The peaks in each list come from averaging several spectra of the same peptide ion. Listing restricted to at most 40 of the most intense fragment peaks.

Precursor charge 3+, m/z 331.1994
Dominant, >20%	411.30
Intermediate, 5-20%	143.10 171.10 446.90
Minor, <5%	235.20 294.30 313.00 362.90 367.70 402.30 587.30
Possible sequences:
- VAPHLWLR, very strong
Organism: Schizosaccharomyces pombe
Stretches of unproven order: L5-R8
Peak labels: 143.10 a2, 171.10 b2, 294.30 y4²⁺, 362.90 y5²⁺, 402.30 y6-H2O²⁺, 411.30 y6²⁺, 446.90 y7²⁺, 587.30 y4

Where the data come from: Sample origin: Schizosaccharomyces pombe. Fragmentation was carried out by CID. Fragment tolerance: 0.5 m/z.